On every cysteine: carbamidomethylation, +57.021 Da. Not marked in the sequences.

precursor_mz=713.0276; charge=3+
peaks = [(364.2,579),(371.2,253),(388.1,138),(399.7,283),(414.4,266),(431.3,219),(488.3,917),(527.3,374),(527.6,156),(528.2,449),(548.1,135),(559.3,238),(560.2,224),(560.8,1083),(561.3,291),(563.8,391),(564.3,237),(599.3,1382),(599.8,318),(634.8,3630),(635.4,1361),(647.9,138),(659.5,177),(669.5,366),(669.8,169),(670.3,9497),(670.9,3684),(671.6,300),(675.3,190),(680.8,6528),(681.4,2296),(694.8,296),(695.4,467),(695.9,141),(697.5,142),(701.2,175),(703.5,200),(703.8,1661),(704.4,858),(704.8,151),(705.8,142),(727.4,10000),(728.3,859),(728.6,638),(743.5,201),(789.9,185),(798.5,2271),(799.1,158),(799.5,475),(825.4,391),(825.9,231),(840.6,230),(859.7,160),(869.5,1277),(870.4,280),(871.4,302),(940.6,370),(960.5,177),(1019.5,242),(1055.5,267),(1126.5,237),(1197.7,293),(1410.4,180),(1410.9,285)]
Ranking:
* AGVM(ox)VGGGGGGAPAAAAAAPAAGAAAAK 90%
Formula: C89H149N29O30S
Precursor mass error: -6.4 ppm
Intensity explained: 57%
Measured neutral mass: 2136.061 Da
Order taken from the database: A1-A14, P20-A21, A24-K28
Ions assigned: y9++ 364.2 | y10++ 399.7 | y5 431.3 | y6 488.3 | b14++ 528.2 | y7 559.3 | b15++ 563.8 | b16++ 599.3 | b17++ 634.8 | b18++ 670.3 | y9 727.4 | y9 isotope 728.3 | y10 798.5 | b22++ 825.4 | y11 869.5 | y11 isotope 870.4 | y12 940.6 | b14 1055.5 | b15 1126.5 | b16 1197.7 | b19 1410.9

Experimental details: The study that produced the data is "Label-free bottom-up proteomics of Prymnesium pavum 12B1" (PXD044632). This one is from Prymnesium parvum. Sample conditions: strain: 12B1; material: lyophilized cell pellet; extract: tryptic peptides (urea/SDS lysate). The proteins underwent trypsin digestion. Tandem mass spectra were obtained on Orbitrap Fusion by means of CID fragmentation. The fragment scans are low resolution (about ±0.5 m/z).